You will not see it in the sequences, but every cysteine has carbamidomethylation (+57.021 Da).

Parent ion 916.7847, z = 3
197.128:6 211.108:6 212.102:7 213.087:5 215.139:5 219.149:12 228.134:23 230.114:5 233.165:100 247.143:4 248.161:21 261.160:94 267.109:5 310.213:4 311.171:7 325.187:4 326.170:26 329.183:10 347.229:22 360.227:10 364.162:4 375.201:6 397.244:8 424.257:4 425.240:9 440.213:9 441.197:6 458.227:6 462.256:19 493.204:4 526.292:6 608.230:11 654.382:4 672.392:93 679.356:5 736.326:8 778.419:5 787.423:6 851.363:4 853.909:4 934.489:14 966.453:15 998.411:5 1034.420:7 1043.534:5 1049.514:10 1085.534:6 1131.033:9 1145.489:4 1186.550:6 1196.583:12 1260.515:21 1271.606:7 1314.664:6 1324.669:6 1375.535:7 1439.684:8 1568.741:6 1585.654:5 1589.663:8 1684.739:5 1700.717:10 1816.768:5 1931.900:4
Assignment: LFVQTIDPEHEDKFDFDPLDVTK
Probability correct: 99%
Modified residues: none
Molecular formula: C126H186N28O41
Calculated mass: 2747.3330 Da
Share of listed intensity explained: 79%
Cleavages seen: 15 of 22
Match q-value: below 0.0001
Observed mass: 2747.332 Da
Residues the ladder does not order: L1-F2, T5-D7, P8-E9, E11-D12, P18-L19, T22-K23
Fragment ions:
| m/z | ion |
|---|---|
| 197.13 | internal-TI-H2O |
| 212.10 | internal-QT-H2O |
| 213.09 | internal-DP |
| 215.14 | internal-TI |
| 219.15 | internal-FV-CO |
| 228.13 | internal-VQ |
| 230.11 | internal-QT |
| 233.17 | a(2) |
| 247.14 | internal-FV |
| 248.16 | y(2) |
| 261.16 | b(2) |
| 267.11 | internal-EH |
| 311.17 | internal-VQT-H2O |
| 326.17 | internal-IDP |
| 329.18 | internal-VQT |
| 347.23 | y(3) |
| 360.23 | b(3) |
| 364.16 | internal-PEH |
| 375.20 | internal-FVQ |
| 425.24 | internal-PLDV |
| 441.20 | internal-DPLD |
| 458.23 | internal-QTID |
| 462.26 | y(4) |
| 493.20 | internal-PEHE |
| 608.23 | internal-PEHED |
| 654.38 | y(6)-H2O |
| 672.39 | y(6) |
| 736.33 | internal-PEHEDK |
| 787.42 | y(7) |
| 934.49 | y(8) |
| 966.45 | y(16)++ |
| 1043.53 | b(9) |
| 1049.51 | y(9) |
| 1131.03 | y(19)++ |
| 1186.55 | y(20)-NH3++ |
| 1196.58 | y(10) |
| 1324.67 | y(11) |
| 1568.74 | y(13) |
| 1931.90 | y(16) |

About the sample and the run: Taxon: Glycine max. Soybean seeds were inoculated with the rhizobacteria Rhizobium sp. SL42, Hydrogenophaga sp. SL48, or both, with or without Bradyrhizobium japonicum, and grown under optimal or 150 mM NaCl conditions. Leaf proteomes were compared between inoculated and control plants to study growth promotion and salt stress responses. Conditions of this sample: material: leaf; setting: growth chamber, vermiculite; time: 28 days after planting. Digested with trypsin. The spectra were recorded on Q Exactive HF.